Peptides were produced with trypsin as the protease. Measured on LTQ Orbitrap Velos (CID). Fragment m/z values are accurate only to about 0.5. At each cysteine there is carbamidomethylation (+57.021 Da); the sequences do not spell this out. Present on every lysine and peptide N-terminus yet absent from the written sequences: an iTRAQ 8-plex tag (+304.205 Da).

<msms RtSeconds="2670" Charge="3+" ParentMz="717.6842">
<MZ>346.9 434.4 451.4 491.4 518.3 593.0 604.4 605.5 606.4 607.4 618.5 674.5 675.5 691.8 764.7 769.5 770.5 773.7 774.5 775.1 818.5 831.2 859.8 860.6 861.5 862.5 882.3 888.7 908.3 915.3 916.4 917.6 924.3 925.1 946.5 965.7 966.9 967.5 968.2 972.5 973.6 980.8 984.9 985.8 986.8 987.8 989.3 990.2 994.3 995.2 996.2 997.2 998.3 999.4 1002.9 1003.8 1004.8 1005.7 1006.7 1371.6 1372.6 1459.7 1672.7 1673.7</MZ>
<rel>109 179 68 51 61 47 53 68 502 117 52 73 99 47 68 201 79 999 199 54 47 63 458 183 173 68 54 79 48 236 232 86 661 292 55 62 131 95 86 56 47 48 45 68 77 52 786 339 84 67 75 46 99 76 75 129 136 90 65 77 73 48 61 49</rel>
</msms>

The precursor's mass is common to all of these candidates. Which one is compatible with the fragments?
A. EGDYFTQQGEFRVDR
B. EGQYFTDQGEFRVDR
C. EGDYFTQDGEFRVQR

EGDYFTQQGEFRVDR, choice A. The b and y ions that match come to 15 for A, 9 for B and 13 for C.

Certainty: 0.99
Peak annotations: 346.9 y5²⁺; 434.4 b1; 491.4 b2; 606.4 b3; 607.4 b3 13C; 618.5 y10²⁺; 674.5 y5-H2O; 675.5 y5-NH3; 769.5 b4; 770.5 b4 13C; 773.7 y12²⁺; 831.2 y13²⁺; 859.8 y14²⁺; 882.3 b12²⁺; 989.3 b14²⁺; 1459.7 b10